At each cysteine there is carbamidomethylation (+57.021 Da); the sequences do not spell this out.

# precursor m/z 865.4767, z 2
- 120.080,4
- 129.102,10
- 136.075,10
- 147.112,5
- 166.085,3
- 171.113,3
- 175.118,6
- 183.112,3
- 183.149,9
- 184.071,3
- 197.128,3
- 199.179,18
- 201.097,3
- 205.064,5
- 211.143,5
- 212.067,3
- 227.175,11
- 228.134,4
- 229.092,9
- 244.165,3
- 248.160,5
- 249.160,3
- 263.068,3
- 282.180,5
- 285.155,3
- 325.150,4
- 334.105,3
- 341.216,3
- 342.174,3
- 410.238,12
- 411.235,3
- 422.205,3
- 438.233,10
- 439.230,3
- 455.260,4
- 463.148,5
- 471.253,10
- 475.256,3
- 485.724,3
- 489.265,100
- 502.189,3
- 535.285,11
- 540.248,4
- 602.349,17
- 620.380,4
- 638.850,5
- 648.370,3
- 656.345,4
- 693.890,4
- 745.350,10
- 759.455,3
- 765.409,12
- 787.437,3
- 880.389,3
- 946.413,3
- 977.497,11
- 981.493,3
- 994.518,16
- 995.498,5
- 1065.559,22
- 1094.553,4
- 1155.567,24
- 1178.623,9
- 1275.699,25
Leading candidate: LLNNPLAQTYLPGSTK - 99%
PTMs: none; Elemental formula: C78H128N20O24; Error: -1.3 ppm; Cleavages seen: 10 of 15; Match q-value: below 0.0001; Source protein: Protein HID1,Mitochondrial dicarboxylate carrier,Mitochondrial dicarboxylate transporter (MEDL_43904, A0A8S3TBQ1); Order not shown by the fragments: P5-L6, Q8-T9, P12-S14
Fragment annotation:
- 120.080,4 [?]
- 129.102,10 [y1-H2O]
- 136.075,10 [imm Y]
- 147.112,5 [y1]
- 166.085,3 [?]
- 171.113,3 [?]
- 175.118,6 [?]
- 183.112,3 [?]
- 183.149,9 [PL-CO internal]
- 184.071,3 [?]
- 197.128,3 [?]
- 199.179,18 [a2]
- 201.097,3 [NN-CO internal]
- 205.064,5 [?]
- 211.143,5 [PL internal]
- 212.067,3 [?]
- 227.175,11 [b2]
- 228.134,4 [LN internal]
- 229.092,9 [NN internal]
- 244.165,3 [?]
- 248.160,5 [y2]
- 249.160,3 [?]
- 263.068,3 [?]
- 282.180,5 [PLA internal]
- 285.155,3 [?]
- 325.150,4 [?]
- 334.105,3 [?]
- 341.216,3 [b3]
- 342.174,3 [LNN internal]
- 410.238,12 [PLAQ internal]
- 411.235,3 [?]
- 422.205,3 [?]
- 438.233,10 [b4-NH3]
- 439.230,3 [LNNP internal]
- 455.260,4 [b4]
- 463.148,5 [?]
- 471.253,10 [y5-H2O]
- 475.256,3 [TYLP internal]
- 485.724,3 [?]
- 489.265,100 [y5]
- 502.189,3 [?]
- 535.285,11 [b5-NH3]
- 540.248,4 [?]
- 602.349,17 [y6]
- 620.380,4 [?]
- 638.850,5 [?]
- 648.370,3 [b6-NH3]
- 656.345,4 [?]
- 693.890,4 [?]
- 745.350,10 [?]
- 759.455,3 [?]
- 765.409,12 [y7]
- 787.437,3 [?]
- 880.389,3 [?]
- 946.413,3 [?]
- 977.497,11 [y9-NH3]
- 981.493,3 [?]
- 994.518,16 [y9]
- 995.498,5 [?]
- 1065.559,22 [y10]
- 1094.553,4 [?]
- 1155.567,24 [?]
- 1178.623,9 [?]
- 1275.699,25 [y12]

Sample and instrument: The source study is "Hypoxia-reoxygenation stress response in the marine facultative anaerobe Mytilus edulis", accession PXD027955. organism=Mytilus edulis. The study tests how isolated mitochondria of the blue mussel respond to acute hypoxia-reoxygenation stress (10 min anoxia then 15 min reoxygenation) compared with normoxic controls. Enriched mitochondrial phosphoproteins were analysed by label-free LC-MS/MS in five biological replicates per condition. The sample: material: digestive gland mitochondria; extract: phosphoprotein enrichment; treatment: normoxic control. Enzyme used for proteolysis: trypsin. MS instrument: Q Exactive.